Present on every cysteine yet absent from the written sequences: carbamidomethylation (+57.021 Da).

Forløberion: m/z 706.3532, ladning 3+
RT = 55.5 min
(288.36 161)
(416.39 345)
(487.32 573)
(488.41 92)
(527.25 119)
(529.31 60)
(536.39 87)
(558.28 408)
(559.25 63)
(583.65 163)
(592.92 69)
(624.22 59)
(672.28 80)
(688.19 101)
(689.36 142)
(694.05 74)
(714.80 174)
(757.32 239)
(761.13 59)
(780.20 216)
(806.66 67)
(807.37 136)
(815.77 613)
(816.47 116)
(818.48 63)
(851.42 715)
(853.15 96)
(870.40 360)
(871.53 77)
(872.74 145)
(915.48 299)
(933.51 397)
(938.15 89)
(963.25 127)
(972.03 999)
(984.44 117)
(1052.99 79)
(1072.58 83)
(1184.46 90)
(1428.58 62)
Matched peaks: 288.36 -> y2+ +IR | 416.39 -> y3+ +Q | 487.32 -> y4+ +A | 558.28 -> y5+ +A | 689.36 -> y6+ +M | 818.48 -> y7+ +E | 933.51 -> y8+ +D | 624.22 -> y11++ +NSI | 938.15 -> y17++ | 529.31 -> b5+ | 757.32 -> b7+ +DI | 870.40 -> b8+ +I | 984.44 -> b9+ +N | 536.39 -> b10++ +S | 1184.46 -> b11+ +I | 592.92 -> b11++ | 1428.58 -> b13+ +DE | 714.80 -> b13++ | 780.20 -> b14++ +M | 815.77 -> b15++ +A | 851.42 -> b16++ +A | 972.03 -> b18++ +QI | 527.25 -> b10-H2O++ | 915.48 -> b17++ or y8-H2O+ | 488.41 -> y4+ isotope | 559.25 -> y5+ isotope | 871.53 -> b8+ isotope
Interpretation: NQSAQDIINSIDEMAAQIR (almost certain)
Elemental formula: C86H145N27O33S
Calculated monoisotopic mass: 2116.0219 Da
Error: +7.5 ppm
Cleavages seen: 14 of 18
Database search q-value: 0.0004

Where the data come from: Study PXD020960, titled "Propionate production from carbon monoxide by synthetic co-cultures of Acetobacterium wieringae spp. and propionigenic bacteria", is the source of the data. Species listed for the study: Acetobacterium wieringae and Anaerotignum neopropionicum DSM 3847. Proteolysis: trypsin. Instrument: LTQ Orbitrap, CID. The fragment scans are low resolution (about ±0.5 m/z).